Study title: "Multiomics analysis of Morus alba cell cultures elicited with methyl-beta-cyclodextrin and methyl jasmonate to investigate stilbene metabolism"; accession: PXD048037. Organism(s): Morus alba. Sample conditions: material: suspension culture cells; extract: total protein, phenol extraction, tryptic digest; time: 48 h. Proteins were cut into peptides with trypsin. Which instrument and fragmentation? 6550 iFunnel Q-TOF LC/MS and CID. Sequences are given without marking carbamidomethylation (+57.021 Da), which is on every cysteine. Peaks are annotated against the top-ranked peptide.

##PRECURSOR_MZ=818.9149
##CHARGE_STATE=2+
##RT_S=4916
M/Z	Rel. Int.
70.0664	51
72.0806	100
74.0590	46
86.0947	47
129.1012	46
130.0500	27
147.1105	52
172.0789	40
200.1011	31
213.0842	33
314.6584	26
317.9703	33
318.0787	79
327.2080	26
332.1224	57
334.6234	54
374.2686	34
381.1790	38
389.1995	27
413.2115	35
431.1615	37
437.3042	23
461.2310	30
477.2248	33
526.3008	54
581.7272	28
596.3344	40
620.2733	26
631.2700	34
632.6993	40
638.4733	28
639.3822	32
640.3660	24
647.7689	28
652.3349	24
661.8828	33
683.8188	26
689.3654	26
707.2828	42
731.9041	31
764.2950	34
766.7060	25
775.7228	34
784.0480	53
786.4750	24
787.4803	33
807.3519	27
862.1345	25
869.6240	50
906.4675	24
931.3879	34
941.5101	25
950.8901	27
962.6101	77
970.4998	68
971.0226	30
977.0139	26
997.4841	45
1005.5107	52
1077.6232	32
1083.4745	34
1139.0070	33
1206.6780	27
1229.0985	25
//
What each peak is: 147.11 (y1) | 413.21 (y3) | 526.30 (y4) | 639.38 (y5) | 962.61 (y8) | 1077.62 (y9) | 1206.68 (y10) | 318.08 (b2) | 431.16 (b3) | 129.10 (y1-H2O) | 70.07 (imm(P)) | 86.09 (imm(L/I))
Match: [Formyl]-CELEDPLILIHEK [85%] or another sequence or form [15%]
Theoretical neutral mass: 1635.8178 Da; Matched intensity: 24%; Cleavages seen: 8 of 12; Residues whose order the peaks leave open: C1-E2, P6-I8, H11-E12